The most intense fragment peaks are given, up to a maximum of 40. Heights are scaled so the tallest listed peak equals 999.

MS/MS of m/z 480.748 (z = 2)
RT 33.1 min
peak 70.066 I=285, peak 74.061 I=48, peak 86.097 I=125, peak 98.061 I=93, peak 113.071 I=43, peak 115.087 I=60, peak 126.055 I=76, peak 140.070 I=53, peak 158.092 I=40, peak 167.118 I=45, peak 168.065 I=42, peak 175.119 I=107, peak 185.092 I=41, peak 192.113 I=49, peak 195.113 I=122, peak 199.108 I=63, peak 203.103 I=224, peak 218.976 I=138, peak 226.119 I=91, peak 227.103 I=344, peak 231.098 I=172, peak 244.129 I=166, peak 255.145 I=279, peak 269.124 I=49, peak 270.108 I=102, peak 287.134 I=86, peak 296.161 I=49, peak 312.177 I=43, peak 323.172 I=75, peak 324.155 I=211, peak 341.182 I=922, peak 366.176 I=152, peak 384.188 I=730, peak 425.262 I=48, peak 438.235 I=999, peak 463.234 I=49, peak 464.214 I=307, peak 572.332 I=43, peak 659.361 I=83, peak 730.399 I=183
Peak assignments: 175.12 is y1 +R | 312.18 is y2 +H | 425.26 is y3 +L | 572.33 is y4 +F | 659.36 is y5 +S | 730.40 is y6 +A | 231.10 is b2 +TE | 158.09 is y1-NH3 | 74.06 is a1 | 203.10 is a2 | 86.10 is L/I immonium
First choice: TEASFLHR, almost certain, 99%
PTMs: none; Bonds covered: 6 of 7; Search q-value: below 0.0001; Organism: Drosophila melanogaster; Observed mass: 959.481 Da

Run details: Species of origin: Drosophila melanogaster. The sample: material: flight muscle. Proteolytic enzyme: trypsin. MS2 spectra: HCD, acquired on Q Exactive HF.